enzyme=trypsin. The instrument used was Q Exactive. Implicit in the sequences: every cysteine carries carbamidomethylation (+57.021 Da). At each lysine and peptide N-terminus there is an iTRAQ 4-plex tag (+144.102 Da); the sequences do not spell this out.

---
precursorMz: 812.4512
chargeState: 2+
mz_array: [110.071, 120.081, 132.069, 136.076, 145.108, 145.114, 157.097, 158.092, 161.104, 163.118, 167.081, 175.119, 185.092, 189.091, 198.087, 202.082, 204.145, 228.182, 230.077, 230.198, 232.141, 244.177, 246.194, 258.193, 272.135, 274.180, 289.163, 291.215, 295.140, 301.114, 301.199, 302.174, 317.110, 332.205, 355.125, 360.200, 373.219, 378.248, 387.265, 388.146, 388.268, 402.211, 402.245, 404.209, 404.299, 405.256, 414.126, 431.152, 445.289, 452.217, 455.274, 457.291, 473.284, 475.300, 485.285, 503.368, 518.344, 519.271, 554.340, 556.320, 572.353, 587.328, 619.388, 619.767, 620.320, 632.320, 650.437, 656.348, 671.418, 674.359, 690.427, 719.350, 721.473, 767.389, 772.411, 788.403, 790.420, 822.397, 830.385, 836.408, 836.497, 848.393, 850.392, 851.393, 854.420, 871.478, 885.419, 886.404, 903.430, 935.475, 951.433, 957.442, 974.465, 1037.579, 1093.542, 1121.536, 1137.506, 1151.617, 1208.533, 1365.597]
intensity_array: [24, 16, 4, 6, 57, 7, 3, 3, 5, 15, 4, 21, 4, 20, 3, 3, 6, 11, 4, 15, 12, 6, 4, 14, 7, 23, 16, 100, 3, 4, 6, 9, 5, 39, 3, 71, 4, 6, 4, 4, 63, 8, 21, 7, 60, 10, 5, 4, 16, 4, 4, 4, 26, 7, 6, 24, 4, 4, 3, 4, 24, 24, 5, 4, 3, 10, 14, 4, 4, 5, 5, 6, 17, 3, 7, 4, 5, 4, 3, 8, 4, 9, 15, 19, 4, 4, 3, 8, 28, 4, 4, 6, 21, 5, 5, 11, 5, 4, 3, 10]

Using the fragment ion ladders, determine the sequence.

The precursor, m/z 812.4512 with charge state 2+, has neutral mass 1622.888 Da.

y ladder from the C-terminus, baseline water + proton = 19.018:
y1 291.215: +272.197 = K(+144.10)
y2 404.299: +113.084 = L/I
y3 503.368: +99.069 = V
y4 650.437: +147.069 = F
y5 721.473: +71.036 = A
y6 836.497: +115.024 = D
y8 1037.579: +201.082 = tentatively N + S, order unknown
y9 1151.617: +114.038 = N
Gap between the last y ion and the whole peptide (MH+): 472.28 = unidentified residues

From a start of one proton (1.007), the b ions read from the N-terminal end:
b1 232.141: +231.134 = S with the terminal +144.10
b2 289.163: +57.022 = G
b3 360.200: +71.037 = A
b4 473.284: +113.084 = L/I
b5 587.328: +114.044 = N
b6 674.359: +87.031 = S
b7 788.403: +114.044 = N
b8 903.430: +115.027 = D
b9 974.465: +71.035 = A
b10 1121.536: +147.071 = F
MH+ - H2O - last b ion: 484.35 = unidentified residues

The match is SGALNSNDAFVLK (calculated mass 1622.887 Da). Telling L from I takes more than these masses.

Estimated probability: 99%
Annotation:
120.081,imm F
145.108,cleaved tag
202.082,int NS
204.145,a(1)
230.077,int ND
232.141,b(1)
289.163,b(2)
291.215,y(1)
301.114,int NDA
317.110,int SND
332.205,a(3)
360.200,b(3)
388.146,int SNDA
404.299,y(2)
431.152,int NSND
445.289,a(4)
455.274,b(4)-H2O
473.284,b(4)
503.368,y(3)
587.328,b(5)
650.437,y(4)
656.348,b(6)-H2O
674.359,b(6)
721.473,y(5)
788.403,b(7)
836.497,y(6)
885.419,b(8)-H2O
886.404,b(8)-NH3
903.430,b(8)
957.442,b(9)-NH3
974.465,b(9)
1037.579,y(8)
1093.542,a(10)
1121.536,b(10)
1151.617,y(9)